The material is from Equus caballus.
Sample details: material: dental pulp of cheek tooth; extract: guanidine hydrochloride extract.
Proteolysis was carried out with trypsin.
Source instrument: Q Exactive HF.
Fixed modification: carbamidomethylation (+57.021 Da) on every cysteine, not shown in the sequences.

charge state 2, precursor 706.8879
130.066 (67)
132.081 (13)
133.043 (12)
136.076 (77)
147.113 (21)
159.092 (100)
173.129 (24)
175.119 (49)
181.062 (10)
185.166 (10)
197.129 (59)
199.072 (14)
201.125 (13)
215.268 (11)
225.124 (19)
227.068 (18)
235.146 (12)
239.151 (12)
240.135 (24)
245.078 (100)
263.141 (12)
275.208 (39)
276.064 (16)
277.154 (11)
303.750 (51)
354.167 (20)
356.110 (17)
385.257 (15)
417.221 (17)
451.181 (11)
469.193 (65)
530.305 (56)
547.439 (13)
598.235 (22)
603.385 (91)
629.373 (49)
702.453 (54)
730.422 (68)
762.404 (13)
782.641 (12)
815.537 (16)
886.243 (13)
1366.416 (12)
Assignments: 147.11: y1, 197.13: a2, 225.12: b2, 275.21: y2, 354.17: b3, 385.26: y3-H2O, 451.18: b4-H2O, 469.19: b4, 530.31: y9++, 598.24: b5, 603.39: y5, 702.45: y6, 815.54: y7
Plausible peptides:
1. (pyro)-QLEDELVSLQKK - 99%
Bond coverage: 8 of 11 | Protein: Tropomyosin 1 (TPM1, A0A3Q2HJ46)